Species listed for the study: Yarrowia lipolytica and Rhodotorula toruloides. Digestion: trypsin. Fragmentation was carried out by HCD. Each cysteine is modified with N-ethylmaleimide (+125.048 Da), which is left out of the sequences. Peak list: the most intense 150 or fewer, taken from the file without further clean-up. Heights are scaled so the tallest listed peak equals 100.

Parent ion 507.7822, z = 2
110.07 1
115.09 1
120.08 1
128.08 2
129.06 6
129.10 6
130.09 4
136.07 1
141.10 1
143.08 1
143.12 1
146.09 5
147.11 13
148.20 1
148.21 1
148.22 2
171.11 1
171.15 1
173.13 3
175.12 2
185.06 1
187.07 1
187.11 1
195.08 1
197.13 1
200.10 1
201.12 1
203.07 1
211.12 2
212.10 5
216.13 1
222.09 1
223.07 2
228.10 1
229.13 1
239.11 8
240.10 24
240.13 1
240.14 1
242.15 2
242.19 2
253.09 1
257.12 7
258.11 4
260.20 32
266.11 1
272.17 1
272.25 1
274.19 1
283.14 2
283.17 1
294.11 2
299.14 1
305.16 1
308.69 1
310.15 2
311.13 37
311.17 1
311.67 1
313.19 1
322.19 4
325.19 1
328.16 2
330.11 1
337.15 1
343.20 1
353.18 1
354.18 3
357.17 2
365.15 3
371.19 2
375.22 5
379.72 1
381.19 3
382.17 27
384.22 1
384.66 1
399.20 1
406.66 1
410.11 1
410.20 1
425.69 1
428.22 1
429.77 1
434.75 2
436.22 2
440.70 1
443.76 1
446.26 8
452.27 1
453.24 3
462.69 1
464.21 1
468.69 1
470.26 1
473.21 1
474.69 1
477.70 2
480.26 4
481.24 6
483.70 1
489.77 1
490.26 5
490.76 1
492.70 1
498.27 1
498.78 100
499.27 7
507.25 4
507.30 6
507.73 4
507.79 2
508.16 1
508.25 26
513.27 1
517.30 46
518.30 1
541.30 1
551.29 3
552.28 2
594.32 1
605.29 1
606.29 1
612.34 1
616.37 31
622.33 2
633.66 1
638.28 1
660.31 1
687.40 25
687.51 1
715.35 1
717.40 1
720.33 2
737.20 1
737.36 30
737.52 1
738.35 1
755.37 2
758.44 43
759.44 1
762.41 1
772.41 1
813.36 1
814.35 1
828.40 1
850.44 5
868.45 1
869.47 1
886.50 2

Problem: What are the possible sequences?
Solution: QQAAVAADIK
How sure: 99%

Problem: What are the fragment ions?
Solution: 147.11 y1 +K, 260.20 y2 +I, 375.22 y3 +D, 446.26 y4 +A, 517.30 y5 +A, 616.37 y6 +V, 308.69 y6 2+, 687.40 y7 +A, 758.44 y8 +A, 379.72 y8 2+, 886.50 y9 +Q, 443.76 y9 2+, 257.12 b2 +QQ, 328.16 b3 +A, 399.20 b4 +A, 498.27 b5 +V, 755.37 b8 +AAD, 868.45 b9 +I, 129.10 y1-H2O, 130.09 y1-NH3, 242.19 y2-H2O, 869.47 y9-NH3, 434.75 y9-H2O 2+, 239.11 b2-H2O, 240.10 b2-NH3, 310.15 b3-H2O, 311.13 b3-NH3, 381.19 b4-H2O, 382.17 b4-NH3, 480.26 b5-H2O, 481.24 b5-NH3, 551.29 b6-H2O, 552.28 b6-NH3, 622.33 b7-H2O, 737.36 b8-H2O, 850.44 b9-H2O, 229.13 a2, 498.78 p-H2O 2+, 499.27 p-NH3 2+, 115.09 int(AA-CO), 143.08 int(AA), 143.12 int(AV-CO), 171.11 int(AV), 187.07 int(AD), 200.10 int(QA), 242.15 int(AAV), 258.11 int(AAD), 313.19 int(AAVA), 357.17 int(VAAD), 371.19 int(AADI), 518.30 y5 13C, 759.44 y8 13C

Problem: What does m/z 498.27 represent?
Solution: Ion b5 is the peak at m/z 498.27: the first 5 residues (QQAAV), charge 1+.